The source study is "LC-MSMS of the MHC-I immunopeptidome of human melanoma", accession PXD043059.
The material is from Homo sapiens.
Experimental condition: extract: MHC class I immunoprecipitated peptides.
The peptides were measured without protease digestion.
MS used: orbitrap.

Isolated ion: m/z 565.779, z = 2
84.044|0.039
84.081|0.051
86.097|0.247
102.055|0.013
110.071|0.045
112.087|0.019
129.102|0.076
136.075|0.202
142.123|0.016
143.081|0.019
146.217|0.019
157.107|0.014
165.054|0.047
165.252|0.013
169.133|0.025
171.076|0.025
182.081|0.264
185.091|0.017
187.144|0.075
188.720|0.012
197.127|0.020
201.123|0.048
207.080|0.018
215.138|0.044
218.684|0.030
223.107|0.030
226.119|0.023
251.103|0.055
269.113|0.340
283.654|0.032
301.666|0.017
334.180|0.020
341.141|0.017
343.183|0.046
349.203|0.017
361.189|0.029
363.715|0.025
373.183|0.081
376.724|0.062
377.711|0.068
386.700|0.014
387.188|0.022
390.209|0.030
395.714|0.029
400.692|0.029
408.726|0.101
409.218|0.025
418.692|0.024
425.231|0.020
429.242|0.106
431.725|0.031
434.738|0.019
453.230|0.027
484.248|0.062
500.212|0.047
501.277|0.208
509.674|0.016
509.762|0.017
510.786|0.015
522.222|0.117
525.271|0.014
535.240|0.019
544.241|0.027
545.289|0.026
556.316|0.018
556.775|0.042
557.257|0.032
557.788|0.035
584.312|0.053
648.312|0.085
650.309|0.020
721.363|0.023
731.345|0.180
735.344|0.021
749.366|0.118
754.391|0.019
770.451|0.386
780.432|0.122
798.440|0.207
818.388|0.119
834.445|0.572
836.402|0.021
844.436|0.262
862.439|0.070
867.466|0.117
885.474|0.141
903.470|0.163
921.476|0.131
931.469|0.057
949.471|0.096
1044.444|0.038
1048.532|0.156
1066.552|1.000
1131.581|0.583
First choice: RSEKM(ox)TLSY
Reliability: 99%
Modified residues: oxidation on M5; Molecular formula: C47H79N13O17S; Theoretical neutral mass: 1129.5438 Da; Share of listed intensity explained: 45%; Order not shown by the fragments: R1-E3
Peak labels:
- 834.445: a_7+
- 269.113: y_2+
- 182.081: y_1+
- 844.436: b_7-H2O+
- 86.097: Imm-L/I
- 501.277: b_4+
- 798.440: b_7-CH4SO+
- 136.075: Imm-Y
- 731.345: b_6-H2O+
- 885.474: b_8-CH4SO+
- 921.476: a_8+
- 749.366: b_6+
- 949.471: b_8+
- 648.312: b_5+
- 373.183: b_3+
- 862.439: b_7+
- 484.248: b_4-NH3+
- 931.469: b_8-H2O+
- 251.103: y_2-H2O+
- 584.312: b_5-CH4SO+
- 84.081: Imm-K-NH3
- 556.775: precursor-H2O++
- 84.044: Imm-E-H2O
- 431.725: b_7++
- 721.363: a_6+
- 112.087: Imm-R-NH3
- 102.055: Imm-E